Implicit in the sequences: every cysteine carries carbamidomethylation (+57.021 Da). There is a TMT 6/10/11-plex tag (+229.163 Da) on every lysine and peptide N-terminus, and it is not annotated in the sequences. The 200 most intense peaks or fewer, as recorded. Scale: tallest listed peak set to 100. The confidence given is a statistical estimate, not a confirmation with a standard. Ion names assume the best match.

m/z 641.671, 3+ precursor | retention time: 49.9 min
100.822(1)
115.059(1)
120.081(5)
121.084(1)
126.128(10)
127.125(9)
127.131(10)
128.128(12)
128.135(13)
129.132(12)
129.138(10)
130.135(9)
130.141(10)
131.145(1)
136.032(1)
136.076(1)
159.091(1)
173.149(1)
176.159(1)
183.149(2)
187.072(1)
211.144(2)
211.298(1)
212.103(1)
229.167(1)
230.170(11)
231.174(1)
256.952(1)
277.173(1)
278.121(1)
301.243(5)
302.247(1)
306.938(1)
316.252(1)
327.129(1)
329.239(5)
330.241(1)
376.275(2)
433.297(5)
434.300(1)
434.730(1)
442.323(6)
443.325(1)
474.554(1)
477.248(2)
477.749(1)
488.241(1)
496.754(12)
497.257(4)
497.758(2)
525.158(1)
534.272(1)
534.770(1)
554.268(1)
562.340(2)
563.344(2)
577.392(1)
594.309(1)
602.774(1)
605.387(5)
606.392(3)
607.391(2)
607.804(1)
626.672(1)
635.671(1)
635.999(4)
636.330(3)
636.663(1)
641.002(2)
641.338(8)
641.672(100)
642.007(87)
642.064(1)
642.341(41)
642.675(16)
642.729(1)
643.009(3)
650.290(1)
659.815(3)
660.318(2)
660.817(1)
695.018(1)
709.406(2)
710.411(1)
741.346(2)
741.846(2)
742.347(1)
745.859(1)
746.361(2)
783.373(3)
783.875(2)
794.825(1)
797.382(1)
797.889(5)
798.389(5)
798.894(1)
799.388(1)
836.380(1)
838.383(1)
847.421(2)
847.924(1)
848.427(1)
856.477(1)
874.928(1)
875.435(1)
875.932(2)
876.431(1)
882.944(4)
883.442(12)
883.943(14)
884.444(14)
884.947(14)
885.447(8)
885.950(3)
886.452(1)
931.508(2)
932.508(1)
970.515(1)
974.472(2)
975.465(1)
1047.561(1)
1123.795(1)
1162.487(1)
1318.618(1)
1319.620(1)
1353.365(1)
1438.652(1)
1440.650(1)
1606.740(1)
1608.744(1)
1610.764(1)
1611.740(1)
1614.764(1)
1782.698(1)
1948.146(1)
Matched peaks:
m/z 376.28: y1
m/z 433.30: y2
m/z 562.34: y3
m/z 709.41: y4
m/z 856.48: y5
m/z 970.52: y6
m/z 554.27: y7++
m/z 1318.62: y9
m/z 659.82: y9++
m/z 741.35: y10++
m/z 797.89: y11++
m/z 329.24: b1
m/z 442.32: b2
m/z 605.39: b3
m/z 477.25: y6-NH3++
m/z 602.77: y8-NH3++
m/z 301.24: a1
m/z 577.39: a3
m/z 635.67: parent-H2O+++
m/z 636.00: parent-NH3+++
m/z 641.67: parent+++
m/z 187.07: internal-EG
m/z 212.10: internal-PN
m/z 120.08: immonium F
m/z 136.08: immonium Y
m/z 230.17: whole tag
m/z 126.13: tag reporter
m/z 127.13: tag reporter
m/z 127.13: tag reporter
m/z 128.13: tag reporter
m/z 128.14: tag reporter
m/z 129.13: tag reporter
m/z 129.14: tag reporter
m/z 130.14: tag reporter
m/z 130.14: tag reporter
m/z 131.15: tag reporter
m/z 121.08: immonium F isotope
m/z 231.17: whole tag isotope
m/z 302.25: a1 isotope
m/z 330.24: b1 isotope
m/z 434.30: y2 isotope
m/z 443.33: b2 isotope
m/z 477.75: y6-NH3++ isotope
m/z 606.39: b3 isotope
m/z 607.39: b3 2nd isotope
m/z 636.33: parent-NH3+++ isotope
m/z 636.66: parent-NH3+++ 2nd isotope
m/z 642.01: parent+++ isotope
m/z 642.34: parent+++ 2nd isotope
m/z 642.68: parent+++ 3rd isotope
m/z 660.32: y9++ isotope
m/z 660.82: y9++ 2nd isotope
m/z 710.41: y4 isotope
m/z 741.85: y10++ isotope
m/z 742.35: y10++ 2nd isotope
m/z 798.39: y11++ isotope
m/z 798.89: y11++ 2nd isotope
m/z 799.39: y11++ 3rd isotope
m/z 1319.62: y9 isotope
Interpretation: VLYPNDNFFEGK plus a sodium ion in place of a proton (+21.982 Da), site not determined
Reliability: high
Protein: Glycogen phosphorylase, muscle form (PYGM, P00489)
Location: 279-290

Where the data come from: The origin of the sample is Eriocheir sinensis. Sample details: material: androgenic gland. Digest: trypsin. Data were collected with HCD fragmentation on Q Exactive HF.